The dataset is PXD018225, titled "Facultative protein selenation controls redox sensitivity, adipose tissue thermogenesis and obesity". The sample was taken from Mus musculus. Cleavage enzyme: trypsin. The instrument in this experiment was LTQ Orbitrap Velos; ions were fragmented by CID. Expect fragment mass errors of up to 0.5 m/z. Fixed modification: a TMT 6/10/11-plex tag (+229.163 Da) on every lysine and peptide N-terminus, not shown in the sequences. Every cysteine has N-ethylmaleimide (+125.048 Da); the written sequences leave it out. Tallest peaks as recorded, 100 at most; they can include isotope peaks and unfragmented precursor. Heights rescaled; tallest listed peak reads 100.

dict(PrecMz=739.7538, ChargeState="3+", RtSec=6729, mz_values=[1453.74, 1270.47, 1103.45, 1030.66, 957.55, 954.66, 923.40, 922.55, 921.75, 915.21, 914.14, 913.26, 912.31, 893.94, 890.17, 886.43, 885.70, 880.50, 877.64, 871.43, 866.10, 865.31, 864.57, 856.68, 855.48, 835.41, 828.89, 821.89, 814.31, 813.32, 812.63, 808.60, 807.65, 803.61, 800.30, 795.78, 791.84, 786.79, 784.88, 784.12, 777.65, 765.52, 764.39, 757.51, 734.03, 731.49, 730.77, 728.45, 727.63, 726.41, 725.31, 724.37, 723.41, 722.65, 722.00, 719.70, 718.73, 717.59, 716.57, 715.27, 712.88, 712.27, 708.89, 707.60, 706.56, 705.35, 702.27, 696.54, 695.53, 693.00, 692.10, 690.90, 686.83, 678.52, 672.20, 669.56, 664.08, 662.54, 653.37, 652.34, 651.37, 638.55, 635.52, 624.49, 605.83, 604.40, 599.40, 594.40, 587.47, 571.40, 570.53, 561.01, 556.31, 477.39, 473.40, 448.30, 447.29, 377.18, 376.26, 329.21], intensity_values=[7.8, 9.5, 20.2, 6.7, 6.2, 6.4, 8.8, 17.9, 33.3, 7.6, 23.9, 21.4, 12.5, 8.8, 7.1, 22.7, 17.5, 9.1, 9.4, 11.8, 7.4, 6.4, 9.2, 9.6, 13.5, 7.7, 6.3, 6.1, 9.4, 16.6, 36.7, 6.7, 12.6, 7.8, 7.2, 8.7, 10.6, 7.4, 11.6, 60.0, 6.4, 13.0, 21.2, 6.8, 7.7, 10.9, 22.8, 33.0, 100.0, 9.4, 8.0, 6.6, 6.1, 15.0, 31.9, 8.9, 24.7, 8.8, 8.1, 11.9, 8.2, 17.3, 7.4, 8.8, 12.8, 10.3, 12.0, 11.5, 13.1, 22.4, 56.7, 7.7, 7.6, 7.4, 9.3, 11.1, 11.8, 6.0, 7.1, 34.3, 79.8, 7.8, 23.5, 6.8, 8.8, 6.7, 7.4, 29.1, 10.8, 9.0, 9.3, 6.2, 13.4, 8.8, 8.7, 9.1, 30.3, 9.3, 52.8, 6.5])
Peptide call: VLGATLAGCELALGM(ox)AK
How sure: 99%
Not ruled out: nothing close
Molecular formula: C92[13C]8H171N21[15N]2O28S2
Monoisotopic mass: 2216.2314 Da
Mass error: +3.7 ppm
Intensity explained: 44%
Species: Mus musculus
Observed mass: 2216.240 Da
Residues whose order the peaks leave open: L2-L6, G8-E10
Ion assignments: b_12++ at 727.63; y_4+ at 651.37; b_13++ at 784.12; b_11++ at 692.10; y_1+ at 376.26; b_14++ at 812.63; y_4+ isotope at 652.34; b_16++ at 921.75; y_2+ at 447.29; y_3+ at 594.40; b_10++ at 635.52; b_15++ at 886.43; y_5+ at 764.39; b_7+ at 855.48; y_5+ isotope at 765.52; y_1+ isotope at 377.18; y_2+ isotope at 448.30; y_11++ at 717.59; b_12+ at 1453.74; b_14-H2O++ at 803.61; y_6+ at 835.41; b_1+ at 329.21